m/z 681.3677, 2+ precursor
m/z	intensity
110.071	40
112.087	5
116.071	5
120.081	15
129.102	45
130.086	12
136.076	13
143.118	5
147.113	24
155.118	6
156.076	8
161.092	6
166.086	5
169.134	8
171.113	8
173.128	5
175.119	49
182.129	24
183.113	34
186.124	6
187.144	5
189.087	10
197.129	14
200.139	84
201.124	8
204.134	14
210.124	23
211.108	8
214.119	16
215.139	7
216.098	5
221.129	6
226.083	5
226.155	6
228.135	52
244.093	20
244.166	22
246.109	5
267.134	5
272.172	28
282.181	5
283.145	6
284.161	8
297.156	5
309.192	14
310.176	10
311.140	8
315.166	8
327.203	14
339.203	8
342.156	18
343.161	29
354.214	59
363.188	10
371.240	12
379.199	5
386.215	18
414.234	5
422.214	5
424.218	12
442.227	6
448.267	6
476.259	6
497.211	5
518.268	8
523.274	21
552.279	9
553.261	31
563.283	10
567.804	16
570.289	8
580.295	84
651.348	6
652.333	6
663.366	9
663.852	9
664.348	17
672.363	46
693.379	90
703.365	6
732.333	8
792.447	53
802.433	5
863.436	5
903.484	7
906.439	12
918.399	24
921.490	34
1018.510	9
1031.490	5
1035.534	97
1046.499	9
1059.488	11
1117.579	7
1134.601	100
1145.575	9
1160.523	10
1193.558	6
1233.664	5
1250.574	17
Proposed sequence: QVVNEVLGHNPR
How sure: 99%
Modified residues: none | Chemical formula: C58H96N20O18 | Precursor mass error: -0.2 ppm | Share of listed intensity explained: 63% | Cleavages seen: 11 of 11
Peak identities:
m/z 175.119: y1
m/z 272.172: y2
m/z 386.215: y3
m/z 523.274: y4
m/z 580.295: y5
m/z 693.379: y6
m/z 792.447: y7
m/z 921.490: y8
m/z 1035.534: y9
m/z 518.268: y9^2
m/z 1134.601: y10
m/z 567.804: y10^2
m/z 1233.664: y11
m/z 228.135: b2
m/z 327.203: b3
m/z 570.289: b5
m/z 903.484: y8-H2O
m/z 1018.510: y9-NH3
m/z 1117.579: y10-NH3
m/z 210.124: b2-H2O
m/z 211.108: b2-NH3
m/z 309.192: b3-H2O
m/z 310.176: b3-NH3
m/z 424.218: b4-NH3
m/z 552.279: b5-H2O
m/z 553.261: b5-NH3
m/z 651.348: b6-H2O
m/z 652.333: b6-NH3
m/z 200.139: a2
m/z 672.363: p-H2O^2
m/z 143.118: internal-LG-CO
m/z 171.113: internal-LG
m/z 186.124: internal-VN-CO
m/z 214.119: internal-VN
m/z 216.098: internal-NE-CO
m/z 226.083: internal-NE-H2O
m/z 244.093: internal-NE
m/z 343.161: internal-VNE
m/z 422.214: internal-LGHN
m/z 442.227: internal-VVNE
m/z 110.071: H immonium
m/z 112.087: R-NH3 immonium

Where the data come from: Proteins were cut into peptides with trypsin. Fragment spectra were generated by HCD and measured on Orbitrap Exploris 480.